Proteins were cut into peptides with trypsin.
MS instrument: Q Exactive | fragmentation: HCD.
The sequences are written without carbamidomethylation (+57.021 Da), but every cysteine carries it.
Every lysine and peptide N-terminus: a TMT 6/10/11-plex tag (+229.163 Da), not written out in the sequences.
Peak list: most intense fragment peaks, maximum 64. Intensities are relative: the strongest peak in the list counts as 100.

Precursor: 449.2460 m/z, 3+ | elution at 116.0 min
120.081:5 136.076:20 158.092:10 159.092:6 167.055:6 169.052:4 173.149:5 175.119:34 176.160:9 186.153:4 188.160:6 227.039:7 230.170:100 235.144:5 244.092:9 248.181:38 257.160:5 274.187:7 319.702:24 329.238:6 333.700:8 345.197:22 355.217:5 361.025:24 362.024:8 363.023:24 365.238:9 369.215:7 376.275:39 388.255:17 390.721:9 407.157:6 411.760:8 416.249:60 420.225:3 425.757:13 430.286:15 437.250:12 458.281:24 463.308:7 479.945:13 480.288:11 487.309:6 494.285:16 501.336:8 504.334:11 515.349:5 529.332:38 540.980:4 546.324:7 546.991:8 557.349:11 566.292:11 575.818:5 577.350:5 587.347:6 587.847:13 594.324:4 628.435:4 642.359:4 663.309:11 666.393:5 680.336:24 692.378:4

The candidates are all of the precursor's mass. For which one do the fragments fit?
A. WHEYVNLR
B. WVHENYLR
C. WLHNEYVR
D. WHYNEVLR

Candidate C. The b and y ion matches total 2 for A, 2 for B, 10 for C and 2 for D.

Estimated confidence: 0.99
Ions assigned: 136.076 -> immonium Y, 158.092 -> y1-NH3+, 159.092 -> immonium W, 175.119 -> y1+, 230.170 -> whole tag, 257.160 -> y2-NH3+, 274.187 -> y2+, 333.700 -> b3++, 388.255 -> a1+, 390.721 -> b4++, 407.157 -> int(NEY), 416.249 -> b1+, 420.225 -> y3-NH3+, 437.250 -> y3+, 501.336 -> a2+, 529.332 -> b2+, 566.292 -> y4+, 663.309 -> y5-NH3+, 666.393 -> b3+, 680.336 -> y5+